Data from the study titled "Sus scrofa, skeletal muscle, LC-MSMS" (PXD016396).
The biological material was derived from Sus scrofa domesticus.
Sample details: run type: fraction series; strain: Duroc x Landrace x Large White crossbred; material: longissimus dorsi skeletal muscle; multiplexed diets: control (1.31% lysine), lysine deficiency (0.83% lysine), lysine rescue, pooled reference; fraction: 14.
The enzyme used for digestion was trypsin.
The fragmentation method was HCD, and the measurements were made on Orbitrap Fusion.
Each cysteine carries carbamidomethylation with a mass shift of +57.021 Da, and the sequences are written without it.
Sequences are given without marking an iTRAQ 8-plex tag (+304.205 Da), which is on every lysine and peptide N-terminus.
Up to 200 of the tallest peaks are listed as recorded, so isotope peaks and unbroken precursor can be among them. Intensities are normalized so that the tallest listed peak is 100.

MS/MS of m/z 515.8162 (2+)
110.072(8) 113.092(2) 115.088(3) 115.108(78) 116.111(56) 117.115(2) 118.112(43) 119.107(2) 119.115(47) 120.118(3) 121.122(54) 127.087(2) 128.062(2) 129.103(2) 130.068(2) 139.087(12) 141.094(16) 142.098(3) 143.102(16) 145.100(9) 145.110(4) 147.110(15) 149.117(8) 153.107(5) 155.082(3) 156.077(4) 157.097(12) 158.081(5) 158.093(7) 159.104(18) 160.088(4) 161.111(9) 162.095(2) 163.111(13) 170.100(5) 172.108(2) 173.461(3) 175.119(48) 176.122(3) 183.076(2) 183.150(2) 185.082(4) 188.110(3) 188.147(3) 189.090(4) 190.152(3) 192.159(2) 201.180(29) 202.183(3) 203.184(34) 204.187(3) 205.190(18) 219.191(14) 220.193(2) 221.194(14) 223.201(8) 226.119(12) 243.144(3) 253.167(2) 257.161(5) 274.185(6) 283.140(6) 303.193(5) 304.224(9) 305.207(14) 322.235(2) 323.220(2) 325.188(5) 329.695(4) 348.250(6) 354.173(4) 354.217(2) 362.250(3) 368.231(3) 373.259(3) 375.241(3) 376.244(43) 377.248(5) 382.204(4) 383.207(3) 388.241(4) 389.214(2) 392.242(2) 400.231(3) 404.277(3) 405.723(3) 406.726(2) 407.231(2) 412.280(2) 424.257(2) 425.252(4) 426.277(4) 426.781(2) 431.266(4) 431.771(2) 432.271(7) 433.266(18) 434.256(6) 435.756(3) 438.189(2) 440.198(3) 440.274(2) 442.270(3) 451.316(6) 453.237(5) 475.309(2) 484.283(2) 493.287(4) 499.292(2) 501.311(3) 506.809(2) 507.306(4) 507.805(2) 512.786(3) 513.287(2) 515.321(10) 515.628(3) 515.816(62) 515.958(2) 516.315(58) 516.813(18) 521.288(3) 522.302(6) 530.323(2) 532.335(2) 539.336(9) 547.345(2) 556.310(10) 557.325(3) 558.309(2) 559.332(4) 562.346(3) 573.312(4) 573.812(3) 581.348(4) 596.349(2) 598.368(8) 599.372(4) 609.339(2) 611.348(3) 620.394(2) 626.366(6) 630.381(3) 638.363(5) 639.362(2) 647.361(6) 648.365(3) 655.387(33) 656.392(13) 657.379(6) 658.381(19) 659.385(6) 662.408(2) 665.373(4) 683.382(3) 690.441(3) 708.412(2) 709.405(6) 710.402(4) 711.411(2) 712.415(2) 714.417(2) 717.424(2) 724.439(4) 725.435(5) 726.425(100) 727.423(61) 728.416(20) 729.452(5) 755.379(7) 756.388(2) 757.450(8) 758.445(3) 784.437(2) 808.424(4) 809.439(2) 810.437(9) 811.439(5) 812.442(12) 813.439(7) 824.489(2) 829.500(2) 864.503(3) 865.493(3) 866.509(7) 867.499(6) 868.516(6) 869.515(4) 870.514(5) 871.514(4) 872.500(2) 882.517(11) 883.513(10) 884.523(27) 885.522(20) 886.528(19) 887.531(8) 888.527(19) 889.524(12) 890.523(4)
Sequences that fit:
1. AGPQVVR (confidence 98%)
Modifications: only the fixed ones
Calculated mass: 1029.6238 Da
Bond coverage: 6 of 6
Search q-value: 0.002
Measured neutral mass: 1029.618 Da
What each peak is:
y1 +R: 175.119
y2 +V: 274.185
y3 +V: 373.259
y4 +Q: 501.311
y5 +P: 598.368
y6 +G: 655.387
b1 +A: 376.244
b2 +G: 433.266
b3 +P: 530.323
b4 +Q: 658.381
b5 +V: 757.450
y1-NH3: 158.093
y2-NH3: 257.161
y4-NH3: 484.283
y5-NH3: 581.348
y6-NH3: 638.363
a1: 348.250
a5: 729.452
parent-H2O++: 506.809
parent-NH3++: 507.306
parent++: 515.816
internal GPQ: 283.140
internal PQV: 325.188
internal GPQV: 382.204
internal PQVV: 424.257
reporter: 115.108
reporter: 116.111
reporter: 117.115
reporter: 118.112
reporter: 119.107
reporter: 119.115
reporter: 120.118
reporter: 121.122
y1 isotope: 176.122
b1 isotope: 377.248
parent-NH3++ isotope: 507.805
parent++ isotope: 516.315
parent++ 2nd isotope: 516.813
y5 isotope: 599.372
y6-NH3 isotope: 639.362
y6 isotope: 656.392
b4 isotope: 659.385